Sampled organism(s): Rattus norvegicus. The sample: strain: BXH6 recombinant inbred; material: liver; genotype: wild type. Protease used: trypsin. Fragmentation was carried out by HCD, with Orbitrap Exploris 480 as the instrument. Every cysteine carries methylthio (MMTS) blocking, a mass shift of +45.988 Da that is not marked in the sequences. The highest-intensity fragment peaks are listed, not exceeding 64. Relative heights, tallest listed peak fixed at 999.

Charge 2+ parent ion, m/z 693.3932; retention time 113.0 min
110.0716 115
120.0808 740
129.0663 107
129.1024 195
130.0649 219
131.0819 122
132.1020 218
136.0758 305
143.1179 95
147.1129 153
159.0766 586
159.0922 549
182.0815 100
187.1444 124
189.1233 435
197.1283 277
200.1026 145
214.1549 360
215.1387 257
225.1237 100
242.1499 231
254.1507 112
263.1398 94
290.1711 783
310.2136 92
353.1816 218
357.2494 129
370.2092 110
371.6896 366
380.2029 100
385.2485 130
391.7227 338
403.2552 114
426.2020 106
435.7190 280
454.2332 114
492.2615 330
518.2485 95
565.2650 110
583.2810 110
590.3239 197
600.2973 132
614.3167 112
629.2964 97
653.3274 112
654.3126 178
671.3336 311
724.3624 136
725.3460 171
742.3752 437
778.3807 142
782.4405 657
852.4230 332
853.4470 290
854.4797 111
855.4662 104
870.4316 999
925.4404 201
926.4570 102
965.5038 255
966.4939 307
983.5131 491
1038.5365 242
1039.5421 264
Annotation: y_1 +L (132.10) | y_2 +G (189.12) | y_3 +T (290.17) | y_4 +L (403.26) | b_2 +QI (242.15) | b_3 +Q (370.21) | b_5 +TE (600.30) | b_6 +A (671.33) | b_7 +A (742.38) | b_8 +Q (870.43) | b_9 +L (983.51) | y_4-H2O (385.25) | b_2-NH3 (225.12) | b_3-NH3 (353.18) | b_4-NH3 (454.23) | b_6-H2O (653.33) | b_6-NH3 (654.31) | b_7-H2O (724.36) | b_7-NH3 (725.35) | b_8-H2O (852.42) | b_9-H2O (965.50) | b_9-NH3 (966.49) | a_2 (214.15) | internal TG-CO (131.08) | internal TG (159.08) | internal LT-CO (187.14) | internal LT-H2O (197.13) | internal AQ (200.10) | internal LT (215.14)
ID: QIQTEAAQLLTGL
Probability correct: 0.90
Competing matches: none close
Elemental formula: C60H104N16O21 | Intensity explained: 53% | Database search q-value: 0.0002 | Species: Rattus norvegicus | Residues the ladder does not order: Q1-I2, T4-E5